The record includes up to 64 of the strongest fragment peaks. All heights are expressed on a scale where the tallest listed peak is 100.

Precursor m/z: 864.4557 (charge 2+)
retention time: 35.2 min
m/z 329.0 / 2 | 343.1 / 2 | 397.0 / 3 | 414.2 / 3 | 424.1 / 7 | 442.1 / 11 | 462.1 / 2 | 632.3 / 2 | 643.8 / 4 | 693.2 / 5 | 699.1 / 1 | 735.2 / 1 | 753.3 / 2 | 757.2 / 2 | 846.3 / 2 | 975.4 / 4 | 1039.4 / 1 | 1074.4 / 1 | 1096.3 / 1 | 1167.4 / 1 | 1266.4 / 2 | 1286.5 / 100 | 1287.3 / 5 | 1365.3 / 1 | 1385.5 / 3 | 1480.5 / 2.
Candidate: LTGAVPDVDLDAVVDTK [confident, 99%]
Backbone bonds with an ion: 8 of 16; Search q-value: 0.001; Taxon: Halobacterium salinarum; Neutral mass: 1726.897 Da; Residues the ladder does not order: L1-T2, G3-A4, P6-V8, D9-D11, V14-D15, T16-K17
Marked peaks: y12 = 1286.5; b5 = 442.1; b5-H2O = 424.1; y12+i = 1287.3; y13²⁺ = 693.2; y12²⁺ = 643.8; y9 = 975.4; y13 = 1385.5; a5 = 414.2; b15 = 1480.5; y15²⁺ = 757.2; b8 = 753.3; y6 = 632.3; y4 = 462.1; b4 = 343.1; b12 = 1167.4; b8-H2O = 735.2

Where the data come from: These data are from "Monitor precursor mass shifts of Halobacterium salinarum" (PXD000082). Species listed for the study: Halobacterium salinarum and Homo sapiens. The study monitors systematic precursor mass shifts in high-resolution LC-MS/MS proteomics data, using tryptic digests of Halobacterium salinarum NRC-1 lysates, including a gas vesicle-depleted lysate, and human lung adenocarcinoma cell line lysates. This run is a gas vesicle-depleted lysate of H. salinarum NRC-1. Conditions of this sample: strain: NRC-1; material: gas vesicle-depleted cell lysate; medium: complex Halobacterium medium with trace metals (CM+). Proteins were digested with trypsin. Spectra were recorded on LTQ Orbitrap using CID fragmentation. Fragment m/z values are accurate only to about 0.5.